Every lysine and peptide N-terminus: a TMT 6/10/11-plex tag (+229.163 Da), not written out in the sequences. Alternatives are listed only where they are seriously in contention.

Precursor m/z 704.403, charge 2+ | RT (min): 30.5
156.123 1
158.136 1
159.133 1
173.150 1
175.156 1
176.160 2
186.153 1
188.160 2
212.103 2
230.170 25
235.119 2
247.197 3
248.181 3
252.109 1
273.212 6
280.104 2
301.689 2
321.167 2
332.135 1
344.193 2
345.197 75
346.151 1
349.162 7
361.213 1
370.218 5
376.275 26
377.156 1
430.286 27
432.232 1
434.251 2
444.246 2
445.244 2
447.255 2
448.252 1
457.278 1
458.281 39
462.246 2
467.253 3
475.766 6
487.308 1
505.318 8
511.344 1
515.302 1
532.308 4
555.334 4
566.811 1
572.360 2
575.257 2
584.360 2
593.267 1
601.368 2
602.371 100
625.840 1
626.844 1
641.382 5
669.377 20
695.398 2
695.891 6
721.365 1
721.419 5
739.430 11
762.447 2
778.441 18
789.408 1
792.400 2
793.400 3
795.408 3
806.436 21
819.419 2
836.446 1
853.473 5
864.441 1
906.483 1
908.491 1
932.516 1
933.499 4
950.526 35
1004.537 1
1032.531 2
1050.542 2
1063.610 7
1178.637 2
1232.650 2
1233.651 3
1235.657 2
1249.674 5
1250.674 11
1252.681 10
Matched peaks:
y1 +K	376.275
y2 +E	505.318
y3 +P	602.371
y4 +H	739.430
y4²⁺	370.218
y5 +N	853.473
y6 +P	950.526
y6²⁺	475.766
y7 +I	1063.610
y7²⁺	532.308
b1 +D	345.197
b2 +I	458.281
b3 +P	555.334
b4 +N	669.377
b5 +H	806.436
b7 +PE	1032.531
y2-H2O	487.308
y3-H2O	584.360
y4-H2O	721.419
y4-H2O²⁺	361.213
y5-NH3	836.446
y6-H2O	932.516
y6-NH3	933.499
y6-NH3²⁺	467.253
b5-NH3	789.408
a2	430.286
a4	641.382
a5	778.441
a7	1004.537
p-H2O²⁺	695.398
p-NH3²⁺	695.891
int PN	212.103
int HP	235.119
int NH	252.109
int PNH	349.162
int IPNH	462.246
int PNHPE	575.257
intact tag	230.170
First choice: DIPNHPEK
Conf.: secure, 99%
Modifications: only the fixed ones
Chemical formula: C57[13C]8H104N14[15N]2O18
Theoretical neutral mass: 1406.7924 Da
Matched intensity: 82%
Cleavages seen: 7 of 7
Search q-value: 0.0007
Protein match: Sulfurtransferase (Tst1, Q9VG33)
Organism: Drosophila melanogaster

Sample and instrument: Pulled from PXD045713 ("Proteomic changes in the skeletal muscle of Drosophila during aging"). Derived from Drosophila melanogaster. Recorded for this sample: run type: fraction series; strain: w1118; material: thorax (skeletal muscle), male; mixed conditions: age 1 week and 8 weeks; fraction: 7. Digestion enzyme: trypsin. Instrument and fragmentation method: Orbitrap Fusion, HCD.